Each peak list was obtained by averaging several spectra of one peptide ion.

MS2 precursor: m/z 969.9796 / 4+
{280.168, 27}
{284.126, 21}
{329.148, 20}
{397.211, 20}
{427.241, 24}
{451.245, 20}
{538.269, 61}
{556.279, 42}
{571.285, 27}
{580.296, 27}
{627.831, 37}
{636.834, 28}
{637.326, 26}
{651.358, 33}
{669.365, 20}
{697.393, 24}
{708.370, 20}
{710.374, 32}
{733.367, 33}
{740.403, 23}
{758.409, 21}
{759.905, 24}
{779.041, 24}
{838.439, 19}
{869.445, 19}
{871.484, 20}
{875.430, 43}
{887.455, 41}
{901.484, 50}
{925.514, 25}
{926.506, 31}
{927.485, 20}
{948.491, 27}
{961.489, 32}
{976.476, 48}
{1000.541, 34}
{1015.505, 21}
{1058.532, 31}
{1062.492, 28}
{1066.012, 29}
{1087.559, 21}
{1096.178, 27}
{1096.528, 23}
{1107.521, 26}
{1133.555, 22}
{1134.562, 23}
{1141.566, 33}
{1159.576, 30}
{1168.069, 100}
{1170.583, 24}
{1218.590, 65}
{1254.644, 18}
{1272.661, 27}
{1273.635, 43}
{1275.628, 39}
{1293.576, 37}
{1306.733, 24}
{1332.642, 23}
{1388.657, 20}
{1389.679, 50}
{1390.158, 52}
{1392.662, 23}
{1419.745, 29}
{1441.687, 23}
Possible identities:
- EPVFTLAELVNDITPENLHENIDWGEPKDKEVW (prob. 90%)
PTMs: none
Chemical formula: C176H262N42O57
Monoisotopic mass: 3875.8894 Da
Share of listed intensity explained: 40%
Cleavages seen: 11 of 32
Organism: Escherichia coli
Marked peaks:
y7 901.484
y7++ 451.245
y9 1087.559
y10 1273.635
y10++ 637.326
y11 1388.657
y19++ 1168.069
y19+++ 779.041
y20++ 1218.590
y22++ 1332.642
y23++ 1389.679
b7 758.409
b8 887.455
b9 1000.541
b5-H2O 556.279
b6-H2O 669.365
b7-H2O 740.403
b8-H2O 869.445
b19-NH3++ 1058.532
GEP internal 284.126
VND internal 329.148
PKDKEV internal 697.393
y23++ isotope 1390.158

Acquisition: Source organism: Escherichia coli. Which fragmentation method? HCD.